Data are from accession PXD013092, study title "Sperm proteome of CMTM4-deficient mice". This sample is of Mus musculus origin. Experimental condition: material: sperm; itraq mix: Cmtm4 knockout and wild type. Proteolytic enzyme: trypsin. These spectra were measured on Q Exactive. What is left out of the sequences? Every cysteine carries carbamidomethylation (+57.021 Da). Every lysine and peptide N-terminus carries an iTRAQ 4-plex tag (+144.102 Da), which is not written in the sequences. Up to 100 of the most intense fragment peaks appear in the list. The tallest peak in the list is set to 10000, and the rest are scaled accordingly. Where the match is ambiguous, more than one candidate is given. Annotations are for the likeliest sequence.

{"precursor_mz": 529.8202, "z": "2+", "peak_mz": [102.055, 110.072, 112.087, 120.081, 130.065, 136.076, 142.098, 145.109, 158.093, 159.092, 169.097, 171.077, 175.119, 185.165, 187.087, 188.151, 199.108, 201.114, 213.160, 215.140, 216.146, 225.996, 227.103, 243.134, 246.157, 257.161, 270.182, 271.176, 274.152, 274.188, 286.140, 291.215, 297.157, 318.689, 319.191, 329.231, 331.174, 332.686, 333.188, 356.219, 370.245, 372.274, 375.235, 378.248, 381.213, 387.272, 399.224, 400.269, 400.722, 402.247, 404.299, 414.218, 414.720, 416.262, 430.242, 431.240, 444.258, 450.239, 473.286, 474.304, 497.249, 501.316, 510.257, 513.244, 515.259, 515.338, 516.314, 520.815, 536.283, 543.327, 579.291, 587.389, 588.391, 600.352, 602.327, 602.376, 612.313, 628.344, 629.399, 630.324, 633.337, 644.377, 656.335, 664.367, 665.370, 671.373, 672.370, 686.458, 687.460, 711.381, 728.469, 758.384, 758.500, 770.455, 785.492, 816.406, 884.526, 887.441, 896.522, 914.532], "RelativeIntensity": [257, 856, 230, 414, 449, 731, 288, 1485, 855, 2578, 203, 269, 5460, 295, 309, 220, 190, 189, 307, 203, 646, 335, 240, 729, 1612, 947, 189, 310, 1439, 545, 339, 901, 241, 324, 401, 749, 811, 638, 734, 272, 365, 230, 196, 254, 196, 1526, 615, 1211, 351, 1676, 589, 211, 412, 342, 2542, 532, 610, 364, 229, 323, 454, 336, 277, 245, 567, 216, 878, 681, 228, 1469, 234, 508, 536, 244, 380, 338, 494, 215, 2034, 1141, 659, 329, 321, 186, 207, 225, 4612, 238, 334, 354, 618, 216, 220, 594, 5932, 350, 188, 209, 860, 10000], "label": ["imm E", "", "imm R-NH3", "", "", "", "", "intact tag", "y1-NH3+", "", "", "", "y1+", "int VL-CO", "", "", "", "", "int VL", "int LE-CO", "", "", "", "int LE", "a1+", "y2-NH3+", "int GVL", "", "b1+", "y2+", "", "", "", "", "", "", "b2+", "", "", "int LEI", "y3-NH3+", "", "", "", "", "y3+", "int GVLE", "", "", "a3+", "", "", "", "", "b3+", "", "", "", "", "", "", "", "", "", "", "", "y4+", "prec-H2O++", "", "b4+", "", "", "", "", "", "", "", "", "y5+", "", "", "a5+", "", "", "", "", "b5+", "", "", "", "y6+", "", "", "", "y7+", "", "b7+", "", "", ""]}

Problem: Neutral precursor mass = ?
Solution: (m/z − 1.00728) × 2 = 1057.626 Da.

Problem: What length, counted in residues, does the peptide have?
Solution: Residue count: 8.

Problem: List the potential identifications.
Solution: EGVLEIVR - 0.99

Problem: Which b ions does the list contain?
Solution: b1, b2, b3, b4, b5 and b7.

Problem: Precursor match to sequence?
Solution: By calculation the m/z is 529.8199, which means an error of +0.5 ppm.

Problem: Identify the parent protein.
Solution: Ankyrin repeat and EF-hand domain-containing protein 1 (Ankef1, Q9D2J7), residues 195 to 202.

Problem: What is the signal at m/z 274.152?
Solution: The peak at m/z 274.152 belongs to b1+, i.e. the first residue (E), charge 1+.